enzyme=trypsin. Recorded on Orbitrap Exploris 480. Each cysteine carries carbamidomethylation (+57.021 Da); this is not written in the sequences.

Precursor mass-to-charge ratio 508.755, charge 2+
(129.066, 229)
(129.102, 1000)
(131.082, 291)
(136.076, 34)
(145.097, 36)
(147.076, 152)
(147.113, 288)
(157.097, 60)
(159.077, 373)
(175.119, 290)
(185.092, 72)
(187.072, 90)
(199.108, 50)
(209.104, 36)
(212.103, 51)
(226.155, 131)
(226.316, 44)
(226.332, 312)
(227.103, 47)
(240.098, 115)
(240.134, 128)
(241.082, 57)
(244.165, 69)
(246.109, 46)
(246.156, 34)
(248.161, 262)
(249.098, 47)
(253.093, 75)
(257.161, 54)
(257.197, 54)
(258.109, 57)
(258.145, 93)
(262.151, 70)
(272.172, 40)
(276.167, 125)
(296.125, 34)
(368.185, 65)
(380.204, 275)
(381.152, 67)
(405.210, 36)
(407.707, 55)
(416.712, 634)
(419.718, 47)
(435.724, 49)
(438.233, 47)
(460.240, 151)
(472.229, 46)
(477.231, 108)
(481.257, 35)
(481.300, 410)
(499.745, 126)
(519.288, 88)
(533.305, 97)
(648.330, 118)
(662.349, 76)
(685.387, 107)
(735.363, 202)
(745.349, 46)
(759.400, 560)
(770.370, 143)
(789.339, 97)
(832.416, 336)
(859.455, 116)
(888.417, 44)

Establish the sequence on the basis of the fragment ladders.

The neutral mass is 1015.495 Da for the 2+ precursor at m/z 508.755.

The y series goes from the C-terminus, and its starting value is water plus a proton (19.018):
y1 175.119: +156.101 = R
y2 276.167: +101.048 = T
y3 405.210: +129.043 = E
y4 533.305: +128.095 = K
y5 662.349: +129.044 = E
y6 759.400: +97.051 = P
Gap from the last y ion to MH+: 257.10 = perhaps A + W, or C(+57.02) + P, or E + Q (order unknown)

These singly charged ions give only part of the sequence: <gap 257.10>PEKETR.

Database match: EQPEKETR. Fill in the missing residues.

The gap of 257.10 is EQ, calculated 257.101.
The peptide's calculated mass is 1015.493 Da.

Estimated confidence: secure
Assignments: 175.119 y1; 276.167 y2; 405.210 y3; 533.305 y4; 662.349 y5; 759.400 y6; 380.204 y6(2+); 258.109 b2; 435.724 y7-17(2+); 240.098 b2-18; 241.082 b2-17; 499.745 prec-18(2+)
Probable second peptide in the scan: GEPSEKESR (2+, m/z 509.74): 187.072 b2; 262.151 y2; 519.288 y4; 648.330 y5; 735.363 y6; 832.416 y7